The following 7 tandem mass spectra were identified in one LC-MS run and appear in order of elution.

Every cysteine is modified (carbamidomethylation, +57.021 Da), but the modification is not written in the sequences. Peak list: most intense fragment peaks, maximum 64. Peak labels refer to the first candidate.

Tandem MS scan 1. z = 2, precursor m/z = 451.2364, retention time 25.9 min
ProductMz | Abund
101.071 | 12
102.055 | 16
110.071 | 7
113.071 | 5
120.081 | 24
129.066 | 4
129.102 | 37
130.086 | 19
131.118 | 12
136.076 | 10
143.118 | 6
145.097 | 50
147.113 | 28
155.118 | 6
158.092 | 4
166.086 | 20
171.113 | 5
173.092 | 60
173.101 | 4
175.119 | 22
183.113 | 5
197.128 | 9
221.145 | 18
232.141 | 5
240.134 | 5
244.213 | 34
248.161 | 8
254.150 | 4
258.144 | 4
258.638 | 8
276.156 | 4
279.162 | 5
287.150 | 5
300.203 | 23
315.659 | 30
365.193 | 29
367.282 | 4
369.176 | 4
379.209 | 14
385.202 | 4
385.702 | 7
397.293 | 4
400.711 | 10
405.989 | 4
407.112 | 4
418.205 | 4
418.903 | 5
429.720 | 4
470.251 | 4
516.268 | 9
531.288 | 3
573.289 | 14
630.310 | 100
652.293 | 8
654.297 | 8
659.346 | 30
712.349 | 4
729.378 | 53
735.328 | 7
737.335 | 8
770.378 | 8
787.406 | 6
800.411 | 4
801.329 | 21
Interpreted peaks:
y1	175.119
y2	232.141
y3	379.209
y4	516.268
y4²⁺	258.638
y5	573.289
y5²⁺	287.150
y6	630.310
y6²⁺	315.659
y7	729.378
y7²⁺	365.193
y8	800.411
y8²⁺	400.711
b2	173.092
y1-NH3	158.092
y7-NH3	712.349
b3-H2O	254.150
a2	145.097
internal-AV-CO	143.118
internal-AV	171.113
immonium H	110.071
immonium F	120.081
ID: TAVGGHFGR [0.99]

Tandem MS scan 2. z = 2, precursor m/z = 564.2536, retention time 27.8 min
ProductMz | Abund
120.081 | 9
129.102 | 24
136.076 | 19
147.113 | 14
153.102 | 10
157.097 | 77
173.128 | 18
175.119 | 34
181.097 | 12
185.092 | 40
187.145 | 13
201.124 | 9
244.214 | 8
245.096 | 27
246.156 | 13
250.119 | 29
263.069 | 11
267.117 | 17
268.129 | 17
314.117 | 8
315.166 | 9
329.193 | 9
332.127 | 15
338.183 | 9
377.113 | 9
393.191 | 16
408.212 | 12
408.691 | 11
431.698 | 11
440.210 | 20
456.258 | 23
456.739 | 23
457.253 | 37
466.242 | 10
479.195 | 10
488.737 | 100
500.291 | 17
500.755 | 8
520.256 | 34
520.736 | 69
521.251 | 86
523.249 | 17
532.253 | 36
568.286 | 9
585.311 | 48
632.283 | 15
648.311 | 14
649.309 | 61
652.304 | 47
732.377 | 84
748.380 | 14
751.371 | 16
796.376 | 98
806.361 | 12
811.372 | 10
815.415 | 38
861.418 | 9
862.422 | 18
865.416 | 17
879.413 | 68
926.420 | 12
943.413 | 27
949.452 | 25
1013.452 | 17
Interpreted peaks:
y1	175.119
y2	246.156
y3	393.191
y4	521.251
y5	649.309
y6	796.376
y7	943.413
y8²⁺	520.736
b2	185.092
b3	332.127
b4	479.195
y3-CH4SO	329.193
y4-CH4SO	457.253
y5-CH4SO	585.311
y5-NH3	632.283
y6-CH4SO	732.377
y7-CH4SO	879.413
y8-CH4SO²⁺	488.737
b3-CH4SO	268.129
b3-H2O	314.117
a2	157.097
precursor-CH4SO²⁺	532.253
immonium F	120.081
ID: SPM[Oxidation]FQQM[Oxidation]AR [0.99]

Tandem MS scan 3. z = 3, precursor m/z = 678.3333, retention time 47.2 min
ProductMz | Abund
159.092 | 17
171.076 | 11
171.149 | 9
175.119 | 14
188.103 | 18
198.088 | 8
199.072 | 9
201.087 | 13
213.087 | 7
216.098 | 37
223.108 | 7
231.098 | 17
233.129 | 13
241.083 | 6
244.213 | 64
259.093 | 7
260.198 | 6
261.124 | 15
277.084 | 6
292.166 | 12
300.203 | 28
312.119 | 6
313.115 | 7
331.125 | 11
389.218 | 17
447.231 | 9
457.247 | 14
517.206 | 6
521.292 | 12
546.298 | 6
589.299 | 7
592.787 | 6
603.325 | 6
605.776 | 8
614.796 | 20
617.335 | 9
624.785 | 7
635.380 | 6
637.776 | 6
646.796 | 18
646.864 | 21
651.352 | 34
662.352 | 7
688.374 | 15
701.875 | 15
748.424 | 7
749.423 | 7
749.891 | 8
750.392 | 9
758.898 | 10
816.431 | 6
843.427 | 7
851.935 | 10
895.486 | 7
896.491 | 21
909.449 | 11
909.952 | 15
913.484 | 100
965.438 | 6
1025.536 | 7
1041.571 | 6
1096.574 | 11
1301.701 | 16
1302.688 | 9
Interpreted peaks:
y1	175.119
y4	447.231
y5	546.298
y6	617.335
y7	688.374
y8	816.431
y9	913.484
y9²⁺	457.247
y10	1041.571
y10²⁺	521.292
y12	1301.701
y12²⁺	651.352
y13²⁺	701.875
y14²⁺	758.898
y15²⁺	851.935
y16²⁺	909.449
b2	216.098
b3	331.125
b4	517.206
y14-H2O²⁺	749.891
y14-NH3²⁺	750.392
y15-NH3²⁺	843.427
b2-H2O	198.088
b2-NH3	199.072
b3-H2O	313.115
a2	188.103
internal-PY-CO	233.129
internal-PY	261.124
internal-YK	292.166
internal-PYK	389.218
immonium W	159.092
y16²⁺+i	909.952
ID: NTDWNTPYKPQAAVGTNR [0.99]

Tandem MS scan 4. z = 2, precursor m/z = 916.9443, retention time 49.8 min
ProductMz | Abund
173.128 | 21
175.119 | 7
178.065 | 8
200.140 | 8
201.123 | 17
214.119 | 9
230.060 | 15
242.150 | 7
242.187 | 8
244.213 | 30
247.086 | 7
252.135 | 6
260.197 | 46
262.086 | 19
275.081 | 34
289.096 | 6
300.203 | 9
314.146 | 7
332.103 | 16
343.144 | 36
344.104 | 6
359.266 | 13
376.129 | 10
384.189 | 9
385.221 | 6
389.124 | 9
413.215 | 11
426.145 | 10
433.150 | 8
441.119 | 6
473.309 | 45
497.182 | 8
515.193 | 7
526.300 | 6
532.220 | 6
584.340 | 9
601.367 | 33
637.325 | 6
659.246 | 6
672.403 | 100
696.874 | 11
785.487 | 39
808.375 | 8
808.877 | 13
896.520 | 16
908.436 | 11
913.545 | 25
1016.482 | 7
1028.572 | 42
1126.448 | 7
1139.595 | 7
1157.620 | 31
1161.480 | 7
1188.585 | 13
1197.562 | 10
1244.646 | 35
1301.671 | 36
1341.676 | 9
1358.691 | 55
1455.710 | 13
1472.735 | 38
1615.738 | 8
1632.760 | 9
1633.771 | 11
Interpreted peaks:
y2	260.197
y3	359.266
y4	473.309
y5	601.367
y6	672.403
y7	785.487
y8	913.545
y9	1028.572
y10	1157.620
y11	1244.646
y12	1301.671
y13	1358.691
y14	1472.735
y15	1632.760
b2	201.123
b5	532.220
b11	1161.480
y2-H2O	242.187
y5-NH3	584.340
y8-NH3	896.520
y10-H2O	1139.595
y13-NH3	1341.676
y14-NH3	1455.710
y15-NH3	1615.738
y15-NH3²⁺	808.375
b3-H2O	343.144
b5-NH3	515.193
b7-NH3	659.246
a2	173.128
precursor-NH3²⁺	908.436
internal-NV	214.119
internal-QI	242.150
internal-CN-CO	247.086
internal-TC	262.086
internal-CN	275.081
internal-AQN	314.146
internal-CNG	332.103
internal-TCN	376.129
internal-CNGG	389.124
internal-AQNV	413.215
internal-TCNG	433.150
y15-NH3²⁺+i	808.877
y15+i	1633.771
ID: VTCNGGSEDQIAQNVIK [0.99]

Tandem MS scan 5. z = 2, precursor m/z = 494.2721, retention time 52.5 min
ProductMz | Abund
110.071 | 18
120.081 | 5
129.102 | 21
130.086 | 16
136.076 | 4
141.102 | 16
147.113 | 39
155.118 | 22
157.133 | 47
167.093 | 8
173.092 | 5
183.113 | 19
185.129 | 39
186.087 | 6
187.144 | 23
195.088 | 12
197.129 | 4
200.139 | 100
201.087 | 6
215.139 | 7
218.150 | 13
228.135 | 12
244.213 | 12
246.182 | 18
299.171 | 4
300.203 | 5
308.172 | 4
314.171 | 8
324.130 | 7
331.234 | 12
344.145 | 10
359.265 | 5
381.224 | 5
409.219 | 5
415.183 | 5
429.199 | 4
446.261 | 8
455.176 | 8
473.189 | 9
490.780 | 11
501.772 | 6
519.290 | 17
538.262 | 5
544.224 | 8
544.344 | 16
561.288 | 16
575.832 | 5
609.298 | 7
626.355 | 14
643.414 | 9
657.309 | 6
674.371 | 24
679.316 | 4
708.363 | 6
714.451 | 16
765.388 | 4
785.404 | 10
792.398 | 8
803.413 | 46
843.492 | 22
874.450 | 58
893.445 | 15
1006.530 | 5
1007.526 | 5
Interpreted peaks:
y1	147.113
y2	218.150
y3	331.234
y4	446.261
y5	561.288
y6	674.371
y7	803.413
y8	874.450
b2	185.129
b3	314.171
b6	657.309
y1-H2O	129.102
y1-NH3	130.086
y2-H2O	200.139
y7-H2O	785.404
a2	157.133
internal-LDD	344.145
internal-DDLA	415.183
internal-AELD	429.199
internal-ELDD	473.189
ID: IAELDDLAK [0.99]
Likely co-fragmented peptide: NITLGHEAVGQIVK [z=3] - b2 228.135, y2 246.182, y3 359.265, y5 544.344, y6 643.414, y7 714.451, b7 765.388, y8 843.492

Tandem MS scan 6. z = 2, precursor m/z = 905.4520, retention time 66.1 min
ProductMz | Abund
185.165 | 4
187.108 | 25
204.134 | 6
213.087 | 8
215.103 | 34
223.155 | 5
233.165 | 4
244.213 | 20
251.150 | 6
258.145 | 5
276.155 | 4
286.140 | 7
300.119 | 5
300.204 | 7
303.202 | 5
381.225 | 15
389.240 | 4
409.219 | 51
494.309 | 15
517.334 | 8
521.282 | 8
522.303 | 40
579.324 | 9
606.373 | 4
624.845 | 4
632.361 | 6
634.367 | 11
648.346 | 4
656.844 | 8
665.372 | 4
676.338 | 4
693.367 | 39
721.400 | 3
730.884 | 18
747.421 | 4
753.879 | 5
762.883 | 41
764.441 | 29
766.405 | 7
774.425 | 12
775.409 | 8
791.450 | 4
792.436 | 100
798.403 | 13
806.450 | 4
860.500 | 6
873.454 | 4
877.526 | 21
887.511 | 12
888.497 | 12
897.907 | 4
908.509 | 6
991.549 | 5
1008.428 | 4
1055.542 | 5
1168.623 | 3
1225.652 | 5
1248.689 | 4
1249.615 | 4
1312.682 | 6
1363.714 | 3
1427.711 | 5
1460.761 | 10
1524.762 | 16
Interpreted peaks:
y2	276.155
y3	389.240
y4	517.334
y5	632.361
y7	908.509
y8	1055.542
y9	1168.623
y10	1225.652
y11	1312.682
y11²⁺	656.844
y12	1427.711
y13	1524.762
y13²⁺	762.883
y14²⁺	798.403
b2	215.103
b3	286.140
y8-CH4SO	991.549
y11-CH4SO	1248.689
y11-CH4SO²⁺	624.845
y12-CH4SO	1363.714
y13-CH4SO	1460.761
y13-CH4SO²⁺	730.884
y13-H2O²⁺	753.879
y14-CH4SO²⁺	766.405
a2	187.108
a3	258.145
precursor-CH4SO²⁺	873.454
internal-PDS	300.119
ID: DVAPDSGLM[Oxidation]YIDKLEK [0.99]

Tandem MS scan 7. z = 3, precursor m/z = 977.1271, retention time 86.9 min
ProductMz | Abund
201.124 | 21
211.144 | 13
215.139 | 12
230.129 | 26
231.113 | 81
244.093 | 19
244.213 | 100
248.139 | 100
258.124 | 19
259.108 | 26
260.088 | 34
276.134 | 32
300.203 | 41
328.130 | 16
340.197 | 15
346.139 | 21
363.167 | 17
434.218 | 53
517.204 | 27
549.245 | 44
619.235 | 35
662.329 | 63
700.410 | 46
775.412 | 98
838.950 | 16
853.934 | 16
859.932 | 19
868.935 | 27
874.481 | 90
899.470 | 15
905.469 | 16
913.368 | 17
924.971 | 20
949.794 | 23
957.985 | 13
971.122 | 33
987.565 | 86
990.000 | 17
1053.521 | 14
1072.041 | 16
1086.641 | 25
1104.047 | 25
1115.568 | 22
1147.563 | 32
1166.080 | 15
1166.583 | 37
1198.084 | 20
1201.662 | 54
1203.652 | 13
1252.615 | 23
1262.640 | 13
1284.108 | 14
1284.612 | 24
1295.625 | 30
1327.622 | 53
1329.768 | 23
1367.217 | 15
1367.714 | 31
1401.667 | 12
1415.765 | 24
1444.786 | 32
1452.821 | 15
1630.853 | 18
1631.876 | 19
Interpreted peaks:
y3	434.218
y4	549.245
y5	662.329
y6	775.412
y7	874.481
y8	987.565
y9	1086.641
y10	1201.662
y12	1444.786
y13	1630.853
y15²⁺	924.971
y17²⁺	1053.521
y18²⁺	1104.047
y19²⁺	1147.563
y20²⁺	1198.084
y22²⁺	1284.108
y23²⁺	1327.622
b2	276.134
b3	363.167
y18-CH4SO²⁺	1072.041
y19-CH4SO²⁺	1115.568
y20-CH4SO²⁺	1166.080
y23-CH4SO²⁺	1295.625
b2-H2O	258.124
b2-NH3	259.108
b3-NH3	346.139
b5-H2O	517.204
b6-NH3	619.235
b16-H2O²⁺	913.368
a2	248.139
precursor-H2O³⁺	971.122
internal-SGD	260.088
y20-CH4SO²⁺+i	1166.583
y22²⁺+i	1284.612
ID: QFSGDTSTQEAM[Oxidation]WDKDVLVLLDCVR [0.99]

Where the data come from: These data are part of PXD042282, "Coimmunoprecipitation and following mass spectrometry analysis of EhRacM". This sample is of Entamoeba histolytica HM-1:IMSS origin. The study asks which proteins bind the Rho small GTPase EhRacM, a negative regulator of macropinocytosis in Entamoeba histolytica. HA-tagged EhRacM and an empty HA vector (mock) were expressed in trophozoites, crosslinked, and immunoprecipitated with anti-HA. Three independent co-IP pairs were analysed by shotgun proteomics. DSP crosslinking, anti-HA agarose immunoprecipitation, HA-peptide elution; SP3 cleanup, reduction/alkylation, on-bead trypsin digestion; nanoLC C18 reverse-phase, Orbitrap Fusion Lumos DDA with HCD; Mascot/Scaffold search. The sample: strain: HM-1:IMSS; material: trophozoites; genotype: empty vector (pEhEx-HA mock); treatment: DSP crosslinking; medium: BIS medium; extract: anti-HA co-immunoprecipitation eluate. Protease: trypsin. The spectra were recorded on Orbitrap Fusion Lumos.